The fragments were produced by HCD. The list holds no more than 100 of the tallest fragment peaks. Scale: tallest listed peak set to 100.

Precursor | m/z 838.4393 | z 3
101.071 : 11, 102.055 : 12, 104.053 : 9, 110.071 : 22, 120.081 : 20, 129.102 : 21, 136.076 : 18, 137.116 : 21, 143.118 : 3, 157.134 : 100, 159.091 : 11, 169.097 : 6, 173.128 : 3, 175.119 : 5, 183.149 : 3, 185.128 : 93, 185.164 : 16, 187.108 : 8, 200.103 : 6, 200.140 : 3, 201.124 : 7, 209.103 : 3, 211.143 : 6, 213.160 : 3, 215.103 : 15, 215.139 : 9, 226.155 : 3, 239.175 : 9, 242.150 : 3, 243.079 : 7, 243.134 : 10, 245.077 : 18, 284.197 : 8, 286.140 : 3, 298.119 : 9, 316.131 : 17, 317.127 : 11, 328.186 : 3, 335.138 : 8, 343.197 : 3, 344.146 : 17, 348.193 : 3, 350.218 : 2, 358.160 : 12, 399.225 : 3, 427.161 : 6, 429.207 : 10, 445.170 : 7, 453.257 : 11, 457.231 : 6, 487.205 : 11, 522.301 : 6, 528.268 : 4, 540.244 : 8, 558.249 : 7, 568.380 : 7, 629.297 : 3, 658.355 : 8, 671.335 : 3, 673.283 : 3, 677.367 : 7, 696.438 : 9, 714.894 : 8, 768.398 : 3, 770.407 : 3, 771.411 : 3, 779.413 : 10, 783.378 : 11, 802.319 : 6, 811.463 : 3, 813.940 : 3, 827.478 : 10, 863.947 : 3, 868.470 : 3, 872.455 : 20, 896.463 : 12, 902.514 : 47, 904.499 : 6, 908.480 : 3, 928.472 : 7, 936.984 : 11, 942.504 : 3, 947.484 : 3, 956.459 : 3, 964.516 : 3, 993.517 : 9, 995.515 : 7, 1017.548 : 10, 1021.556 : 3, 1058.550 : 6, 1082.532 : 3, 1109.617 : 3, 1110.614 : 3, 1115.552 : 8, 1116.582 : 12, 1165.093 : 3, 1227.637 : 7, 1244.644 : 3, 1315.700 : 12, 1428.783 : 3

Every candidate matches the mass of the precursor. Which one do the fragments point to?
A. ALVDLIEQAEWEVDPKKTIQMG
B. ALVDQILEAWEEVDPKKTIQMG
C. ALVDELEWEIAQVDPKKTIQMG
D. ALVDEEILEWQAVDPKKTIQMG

ALVDELEWEIAQVDPKKTIQMG, labeled C.

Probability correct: 0.99
What each peak is: 157.134 is a2; 185.128 is b2; 902.514 is y8; 872.455 is y15(2+); 245.077 is internal-DE; 344.146 is internal-VDE; 316.131 is internal-EW; 185.164 is internal-LV-28; 215.103 is internal-VD; 358.160 is internal-DEL; 1315.700 is y12; 102.055 is E immonium; 317.127 is y3-18; 487.205 is internal-DELE; 159.091 is W immonium; 101.071 is Q immonium; 936.984 is y16(2+); 1017.548 is y9; 779.413 is y14(2+); 243.134 is internal-EL; 104.053 is M immonium; 696.438 is internal-PKKTIQ; 215.139 is internal-TI; 993.517 is y17(2+); 298.119 is internal-EW-18; 284.197 is b3; 335.138 is y3; 658.355 is y12(2+); 1115.552 is y19(2+); 714.894 is y13(2+); 187.108 is internal-VD-28; 568.380 is internal-PKKTI; 445.170 is internal-EWE; 677.367 is y6; 928.472 is y16-17(2+); 1227.637 is y11-17; 200.103 is internal-AQ; 427.161 is internal-EWE-18; 457.231 is internal-LVDE; 528.268 is b5; 328.186 is internal-LVD; 242.150 is internal-IQ; 399.225 is b4; 1165.093 is y20(2+); 1428.783 is y13; 1244.644 is y11; 213.160 is internal-LV; 863.947 is y15-17(2+); 770.407 is b7; 226.155 is internal-PK; 956.459 is b8; 343.197 is internal-TIQ